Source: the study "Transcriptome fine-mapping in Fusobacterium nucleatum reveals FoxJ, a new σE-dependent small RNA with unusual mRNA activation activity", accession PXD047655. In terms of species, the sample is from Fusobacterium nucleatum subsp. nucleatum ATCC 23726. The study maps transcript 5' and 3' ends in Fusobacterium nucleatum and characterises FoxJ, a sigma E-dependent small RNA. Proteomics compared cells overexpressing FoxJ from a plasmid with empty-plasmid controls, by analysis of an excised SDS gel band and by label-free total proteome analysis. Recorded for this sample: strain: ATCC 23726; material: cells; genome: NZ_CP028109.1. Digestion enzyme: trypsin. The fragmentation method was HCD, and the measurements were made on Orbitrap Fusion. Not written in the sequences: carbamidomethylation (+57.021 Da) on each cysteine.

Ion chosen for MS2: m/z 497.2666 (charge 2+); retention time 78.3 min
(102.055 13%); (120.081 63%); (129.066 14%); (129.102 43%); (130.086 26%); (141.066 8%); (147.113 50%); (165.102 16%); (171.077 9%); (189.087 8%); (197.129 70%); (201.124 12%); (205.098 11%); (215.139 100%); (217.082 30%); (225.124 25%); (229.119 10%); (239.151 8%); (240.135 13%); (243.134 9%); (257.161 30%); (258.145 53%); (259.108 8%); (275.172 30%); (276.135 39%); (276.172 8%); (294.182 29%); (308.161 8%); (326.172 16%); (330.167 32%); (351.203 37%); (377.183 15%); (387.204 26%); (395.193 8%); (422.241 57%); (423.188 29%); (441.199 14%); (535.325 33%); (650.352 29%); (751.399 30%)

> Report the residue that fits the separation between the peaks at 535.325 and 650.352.
They sit 115.027 apart, and that matches aspartate (D) (residue mass 115.027).

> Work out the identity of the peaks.
215.14 = a2, 120.08 = imm(F), 422.24 = y3, 258.15 = y2-NH3, 147.11 = y1, 129.10 = y1-H2O, 276.14 = internal FQ, 535.33 = y4, 330.17 = internal LTD, 275.17 = y2, 217.08 = internal TD, 257.16 = y2-H2O, 751.40 = y6, 650.35 = y5, 130.09 = y1-NH3, 225.12 = b2-H2O, 326.17 = b3-H2O, 441.20 = b4-H2O, 102.06 = a1, 201.12 = internal DI-CO, 229.12 = internal DI, 243.13 = b2, 189.09 = internal TD-CO

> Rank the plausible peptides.
* ELTDIFQK (near certain, 99%)

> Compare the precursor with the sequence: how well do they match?
m/z calculated: 497.2662. Resulting error: +0.8 ppm.